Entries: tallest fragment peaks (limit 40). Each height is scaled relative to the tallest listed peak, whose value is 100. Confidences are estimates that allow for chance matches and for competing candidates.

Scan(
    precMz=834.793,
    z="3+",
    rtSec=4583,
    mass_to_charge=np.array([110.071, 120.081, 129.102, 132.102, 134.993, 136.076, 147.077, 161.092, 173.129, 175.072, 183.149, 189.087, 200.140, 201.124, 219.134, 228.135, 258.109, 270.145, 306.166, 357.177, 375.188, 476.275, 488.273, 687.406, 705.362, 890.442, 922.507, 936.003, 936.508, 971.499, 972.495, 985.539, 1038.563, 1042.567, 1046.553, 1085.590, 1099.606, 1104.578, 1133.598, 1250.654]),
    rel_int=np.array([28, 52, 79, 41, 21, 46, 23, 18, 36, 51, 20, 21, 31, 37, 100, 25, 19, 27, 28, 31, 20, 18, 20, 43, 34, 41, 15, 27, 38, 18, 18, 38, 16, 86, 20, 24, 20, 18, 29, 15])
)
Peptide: TSSVLKAFPDSPGLNRTVVNISSL
Match confidence: 99%
Monoisotopic mass: 2501.3490 Da; Matched intensity: 61%; Bonds covered: 11 of 23; Protein's organism: Homo sapiens; Measured neutral mass: 2501.357 Da; Order not shown by the fragments: T1-S2, S3-V4, K6-A7, F8-D10, S11-V18
Fragment ions:
132.102 y1
219.134 y2
306.166 y3
189.087 b2
375.188 b4
488.273 b5
687.406 b7
1046.553 b10
936.003 b18²⁺
985.539 b19²⁺
1042.567 b20²⁺
201.124 y2-H2O
1085.590 y10-NH3
258.109 b3-H2O
357.177 b4-H2O
161.092 a2
147.077 SS-CO internal
175.072 SS internal
200.140 KA internal
228.135 LN internal
120.081 immonium F
936.508 b18²⁺ M+1

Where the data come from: The study's record names Escherichia coli and Homo sapiens. Recorded for this sample: strain: A549; material: cells. Protease treatment was omitted before the peptides were measured. The fragmentation method was HCD, and the measurements were made on Orbitrap Exploris 480.